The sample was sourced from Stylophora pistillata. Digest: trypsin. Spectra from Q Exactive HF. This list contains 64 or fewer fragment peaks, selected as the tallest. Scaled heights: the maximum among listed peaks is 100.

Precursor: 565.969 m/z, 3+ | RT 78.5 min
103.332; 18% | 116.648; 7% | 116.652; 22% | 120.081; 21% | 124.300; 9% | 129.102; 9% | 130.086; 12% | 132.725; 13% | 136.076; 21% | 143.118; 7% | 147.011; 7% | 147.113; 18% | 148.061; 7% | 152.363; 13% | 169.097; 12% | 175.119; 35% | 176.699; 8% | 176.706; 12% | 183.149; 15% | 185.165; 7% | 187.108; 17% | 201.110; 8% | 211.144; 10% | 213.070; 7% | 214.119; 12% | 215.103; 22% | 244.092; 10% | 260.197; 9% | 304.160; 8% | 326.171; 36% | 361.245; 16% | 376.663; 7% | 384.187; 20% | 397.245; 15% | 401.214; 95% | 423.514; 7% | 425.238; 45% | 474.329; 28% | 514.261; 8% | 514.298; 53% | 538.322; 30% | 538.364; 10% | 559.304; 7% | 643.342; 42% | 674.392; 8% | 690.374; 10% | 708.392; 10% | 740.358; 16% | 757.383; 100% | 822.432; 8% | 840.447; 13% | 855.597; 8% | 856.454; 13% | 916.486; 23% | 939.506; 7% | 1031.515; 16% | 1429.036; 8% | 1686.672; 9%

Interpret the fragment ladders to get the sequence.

Precursor m/z 565.969 at 3+ works out to 1694.885 Da neutral mass.

From a start of water plus a proton (19.018), the y ions read from the C-terminal end:
y1 175.119: +156.101 = R
y2 304.160: +129.041 = E
y3 401.214: +97.054 = P
y4 514.298: +113.084 = L/I
y5 643.342: +129.044 = E
y6 757.383: +114.041 = N
y7 856.454: +99.071 = V
Beyond the last y ion, up to the whole peptide (MH+): 839.44 = a gap, left open

b ladder (N-terminus first), start = proton (1.007):
b2 211.144: +210.137 = a gap that could be L/I + P
b3 326.171: +115.027 = D
b4 425.238: +99.067 = V
b5 538.322: +113.084 = L/I
b? 840.447: +302.125 = a gap, left open
b? 939.506: +99.059 = V

Putting the steps together: [210.137]DVL[302.125]VNELPER. This is not a full sequence. L = Leu or Ile.

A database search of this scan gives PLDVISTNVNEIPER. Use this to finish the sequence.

- PL: calculated 210.137, observed 210.137
- STN: calculated 302.123, observed 302.125
Its calculated mass is 1694.884 Da, and the precursor gives 1694.885.

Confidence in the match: confident
Fragment matches: 757.383 y6 | 401.214 y3 | 514.298 y4 | 425.238 b4 | 643.342 y5 | 326.171 b3 | 175.119 y1 | 538.322 b5 | 215.103 internal-DV | 384.187 y3-NH3 | 187.108 internal-DV-CO | 740.358 y6-NH3 | 397.245 a4 | 183.149 a2 | 840.447 b8 | 856.454 y7 | 214.119 internal-NV | 708.392 b7-H2O | 211.144 b2 | 244.092 internal-NE | 822.432 b8-H2O | 201.110 y3(2+) | 304.160 y2 | 939.506 b9